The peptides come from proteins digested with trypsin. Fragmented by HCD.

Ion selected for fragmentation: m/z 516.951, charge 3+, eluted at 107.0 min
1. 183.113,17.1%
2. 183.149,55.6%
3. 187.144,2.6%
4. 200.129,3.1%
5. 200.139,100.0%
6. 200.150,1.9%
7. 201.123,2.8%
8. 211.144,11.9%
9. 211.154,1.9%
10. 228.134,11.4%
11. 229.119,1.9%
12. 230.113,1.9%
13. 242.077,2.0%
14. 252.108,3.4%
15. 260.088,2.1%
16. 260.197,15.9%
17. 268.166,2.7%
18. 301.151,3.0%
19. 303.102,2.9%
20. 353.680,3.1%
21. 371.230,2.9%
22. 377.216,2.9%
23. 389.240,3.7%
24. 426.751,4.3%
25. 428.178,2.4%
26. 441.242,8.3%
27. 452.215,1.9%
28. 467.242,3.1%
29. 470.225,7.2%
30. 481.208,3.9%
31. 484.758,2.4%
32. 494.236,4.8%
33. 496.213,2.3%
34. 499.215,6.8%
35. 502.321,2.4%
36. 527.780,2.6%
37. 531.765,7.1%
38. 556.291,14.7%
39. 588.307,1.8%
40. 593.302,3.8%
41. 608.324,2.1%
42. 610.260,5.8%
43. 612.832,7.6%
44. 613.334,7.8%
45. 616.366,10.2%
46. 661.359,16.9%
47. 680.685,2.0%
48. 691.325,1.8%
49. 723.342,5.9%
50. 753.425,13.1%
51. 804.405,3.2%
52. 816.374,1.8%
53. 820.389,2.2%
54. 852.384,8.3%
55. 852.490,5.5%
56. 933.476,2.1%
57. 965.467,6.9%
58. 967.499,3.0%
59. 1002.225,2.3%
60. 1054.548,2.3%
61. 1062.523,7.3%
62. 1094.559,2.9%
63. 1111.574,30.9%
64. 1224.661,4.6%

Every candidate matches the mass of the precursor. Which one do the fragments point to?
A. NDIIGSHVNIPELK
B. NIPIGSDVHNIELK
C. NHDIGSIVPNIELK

Option B: NIPIGSDVHNIELK.

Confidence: confident
Peak identities: 183.149 -> IP-CO internal; 200.139 -> a2; 211.144 -> IP internal; 228.134 -> b2; 242.077 -> GSD-H2O internal; 252.108 -> HN internal; 260.088 -> GSD internal; 260.197 -> y2; 268.166 -> PIG internal; 371.230 -> y3-H2O; 377.216 -> y6(2+); 389.240 -> y3; 426.751 -> y7(2+); 441.242 -> y12(3+); 467.242 -> b9(2+); 470.225 -> PIGSD internal; 494.236 -> HNIE internal; 502.321 -> y4; 527.780 -> y9(2+); 556.291 -> y10(2+); 612.832 -> y11(2+); 613.334 -> y11(2+)+i; 616.366 -> y5; 661.359 -> y12(2+); 753.425 -> y6; 852.490 -> y7; 933.476 -> b9; 1054.548 -> y9; 1111.574 -> y10; 1224.661 -> y11